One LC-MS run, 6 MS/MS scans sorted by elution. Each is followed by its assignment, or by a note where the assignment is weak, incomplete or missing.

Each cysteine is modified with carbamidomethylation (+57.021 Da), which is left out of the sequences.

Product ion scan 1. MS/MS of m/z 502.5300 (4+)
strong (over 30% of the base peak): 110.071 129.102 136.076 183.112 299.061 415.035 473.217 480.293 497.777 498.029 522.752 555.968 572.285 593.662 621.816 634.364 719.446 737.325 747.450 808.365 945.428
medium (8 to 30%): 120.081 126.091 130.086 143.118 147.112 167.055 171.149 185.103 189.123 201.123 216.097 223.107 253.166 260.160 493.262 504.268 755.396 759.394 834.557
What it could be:
* QVLRPGLVVVHAEDGTTSK isolated at M+1 - 85%
* something else - 15%
Explained intensity: 63%
Taxon: Homo sapiens
Matched peaks:
y1: 147.112
y5: 493.262
y7: 737.325
y8: 808.365
y9: 945.428
y9(2+): 473.217
y10(2+): 522.752
y11(2+): 572.285
y12(2+): 621.816
y15(2+): 755.396
y16(3+): 555.968
y17(3+): 593.662
y1-H2O: 129.102
y1-NH3: 130.086
b4-NH3: 480.293
b6-NH3: 634.364
b7-NH3: 747.450
precursor-H2O(4+): 497.777
precursor-NH3(4+): 498.029
imm H: 110.071

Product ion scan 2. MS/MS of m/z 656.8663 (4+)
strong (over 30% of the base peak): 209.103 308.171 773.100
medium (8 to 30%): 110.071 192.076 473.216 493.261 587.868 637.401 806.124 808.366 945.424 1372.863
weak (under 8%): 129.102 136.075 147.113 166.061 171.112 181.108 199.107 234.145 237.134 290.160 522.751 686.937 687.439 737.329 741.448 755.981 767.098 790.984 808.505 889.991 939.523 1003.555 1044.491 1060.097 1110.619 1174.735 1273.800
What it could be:
* AHVPTLQVLRPGLVVVHAEDGTTSK - 99%
Explained intensity: 83%
Taxon: Homo sapiens
Matched peaks:
y1: 147.113
y2: 234.145
y5: 493.261
y7: 737.329
y8: 808.366
y9: 945.424
y9(2+): 473.216
y10: 1044.491
y10(2+): 522.751
y17(2+): 889.991
y18(2+): 939.523
y19(2+): 1003.555
y20(2+): 1060.097
y21(2+): 1110.619
y22(3+): 773.100
y23(3+): 806.124
b2: 209.103
b3: 308.171
b14(2+): 741.448
b15(2+): 790.984
y1-H2O: 129.102
b3-H2O: 290.160
a2: 181.108
internal GL: 171.112
internal PT: 199.107
internal HV: 237.134
imm H: 110.071

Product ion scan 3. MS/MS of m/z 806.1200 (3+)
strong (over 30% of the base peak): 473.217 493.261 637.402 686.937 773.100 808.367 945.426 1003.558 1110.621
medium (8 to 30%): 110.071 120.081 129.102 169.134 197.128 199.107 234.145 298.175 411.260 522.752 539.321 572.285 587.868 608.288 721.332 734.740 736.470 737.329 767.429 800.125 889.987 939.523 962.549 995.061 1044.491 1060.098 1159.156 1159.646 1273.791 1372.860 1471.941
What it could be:
* VPTLQVLRPGLVVVHAEDGTTSK - 99%
Explained intensity: 91%
Taxon: Homo sapiens
Matched peaks:
y2: 234.145
y5: 493.261
y6: 608.288
y7: 737.329
y8: 808.367
y9: 945.426
y9(2+): 473.217
y10: 1044.491
y10(2+): 522.752
y11(2+): 572.285
y17(2+): 889.987
y18(2+): 939.523
y19(2+): 1003.558
y20(2+): 1060.098
y21(2+): 1110.621
y22(2+): 1159.156
y22(3+): 773.100
b2: 197.128
b3: 298.175
b4: 411.260
b5: 539.321
b11(2+): 587.868
b12: 1273.791
b12(2+): 637.402
b13: 1372.860
b13(2+): 686.937
b14: 1471.941
b14(2+): 736.470
b18(2+): 962.549
y1-H2O: 129.102
a2: 169.134
precursor-H2O(3+): 800.125
internal PT: 199.107
imm H: 110.071

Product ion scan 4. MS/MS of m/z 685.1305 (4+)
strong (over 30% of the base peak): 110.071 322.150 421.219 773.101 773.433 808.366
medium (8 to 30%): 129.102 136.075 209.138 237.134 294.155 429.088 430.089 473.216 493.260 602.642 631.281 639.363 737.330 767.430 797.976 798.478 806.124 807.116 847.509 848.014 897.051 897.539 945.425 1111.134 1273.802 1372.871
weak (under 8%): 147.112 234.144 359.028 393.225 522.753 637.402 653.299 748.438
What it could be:
* (+42.01)-AAHVPTLQVLRPGLVVVHAEDGTTSK - 90%
Explained intensity: 80%
Taxon: Homo sapiens
Matched peaks:
y1: 147.112
y2: 234.144
y5: 493.260
y7: 737.330
y8: 808.366
y9: 945.425
y9(2+): 473.216
y10(2+): 522.753
y22(3+): 773.101
y23(3+): 806.124
b3: 322.150
b4: 421.219
b14(2+): 748.438
b15(2+): 797.976
b16(2+): 847.509
y1-H2O: 129.102
a3: 294.155
a4: 393.225
internal HV-CO: 209.138
internal HV: 237.134
imm H: 110.071
y22(3+) iso1: 773.433
b15(2+) iso1: 798.478
b16(2+) iso1: 848.014

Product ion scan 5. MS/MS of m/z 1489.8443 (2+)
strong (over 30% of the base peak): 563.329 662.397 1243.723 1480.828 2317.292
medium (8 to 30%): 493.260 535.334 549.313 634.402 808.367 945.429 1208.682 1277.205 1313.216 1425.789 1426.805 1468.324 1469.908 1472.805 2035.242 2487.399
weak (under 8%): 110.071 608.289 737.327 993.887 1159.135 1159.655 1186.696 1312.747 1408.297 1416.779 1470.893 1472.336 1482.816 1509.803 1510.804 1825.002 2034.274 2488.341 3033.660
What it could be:
* GILAAHVPTLQVLRPGLVVVHAEDGTTSK - 90%
Explained intensity: 77%
Taxon: Homo sapiens
Matched peaks:
y5: 493.260
y6: 608.289
y7: 737.327
y8: 808.367
y9: 945.429
y15: 1509.803
y22: 2317.292
y22(2+): 1159.135
y23(2+): 1208.682
y24(2+): 1277.205
y25(2+): 1312.747
b6: 563.329
b7: 662.397
b14: 1469.908
b20: 2034.274
b24(2+): 1243.723
b28(2+): 1416.779
b28-NH3(2+): 1408.297
a6: 535.334
a7: 634.402
precursor-H2O(2+): 1480.828
imm H: 110.071
y15 iso1: 1510.804

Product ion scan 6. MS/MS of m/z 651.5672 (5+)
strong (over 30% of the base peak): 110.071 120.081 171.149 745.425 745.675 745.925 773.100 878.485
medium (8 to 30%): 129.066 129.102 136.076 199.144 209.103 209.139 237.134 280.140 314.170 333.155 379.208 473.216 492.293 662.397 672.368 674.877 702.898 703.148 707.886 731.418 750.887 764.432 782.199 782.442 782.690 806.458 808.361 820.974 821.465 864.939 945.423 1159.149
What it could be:
* GAFGILAAHVPTLQVLRPGLVVVHAEDGTTSK - 60%
* something else - 40%
Matched peaks:
y8: 808.361
y9: 945.423
y9(2+): 473.216
y22(2+): 1159.149
y22(3+): 773.100
b2: 129.066
b4: 333.155
y1-H2O: 129.102
internal AAH: 280.140
internal AAHV: 379.208
imm H: 110.071
imm F: 120.081

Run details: Biological source: Homo sapiens. Note that fragmentation was by HCD.